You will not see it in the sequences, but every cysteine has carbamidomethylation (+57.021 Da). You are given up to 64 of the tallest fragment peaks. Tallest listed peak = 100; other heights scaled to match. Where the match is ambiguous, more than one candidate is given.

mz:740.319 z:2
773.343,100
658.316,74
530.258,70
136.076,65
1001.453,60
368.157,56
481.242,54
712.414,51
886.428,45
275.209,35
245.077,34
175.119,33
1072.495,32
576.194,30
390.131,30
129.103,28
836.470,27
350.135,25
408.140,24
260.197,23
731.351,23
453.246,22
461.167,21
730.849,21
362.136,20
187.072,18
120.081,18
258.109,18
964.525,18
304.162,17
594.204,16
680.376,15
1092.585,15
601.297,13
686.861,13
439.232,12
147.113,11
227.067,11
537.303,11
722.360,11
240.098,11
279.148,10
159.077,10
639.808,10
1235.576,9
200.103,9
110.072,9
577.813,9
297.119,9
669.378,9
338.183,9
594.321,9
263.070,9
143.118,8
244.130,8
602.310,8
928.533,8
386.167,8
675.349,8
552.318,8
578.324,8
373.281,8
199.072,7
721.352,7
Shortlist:
  Q(+0.98)DYADIDGAPEER - 99%
Modified residues: deamidation on Q1; Calculated monoisotopic mass: 1478.6161 Da; Share of listed intensity explained: 51%; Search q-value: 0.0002; Measured neutral mass: 1478.623 Da; Order not shown by the fragments: Q1-D2, P10-E11
Fragment ions:
y7: 773.34
y6: 658.32
y4: 530.26
immonium Y: 136.08
y9: 1001.45
y8: 886.43
b2: 245.08
y1: 175.12
y10: 1072.50
b5-H2O: 576.19
b3-H2O: 390.13
DYA internal: 350.14
b3: 408.14
b4-H2O: 461.17
AD internal: 187.07
y2: 304.16
b5: 594.20
y5: 601.30
b2-H2O: 227.07
AD-CO internal: 159.08

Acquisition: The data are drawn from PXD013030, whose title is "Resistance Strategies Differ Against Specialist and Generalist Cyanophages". Recorded for this sample: organism: Synechococcus; treatment: cyanophage infection. Enzyme: trypsin. Spectra were acquired by HCD fragmentation; the instrument was Q Exactive.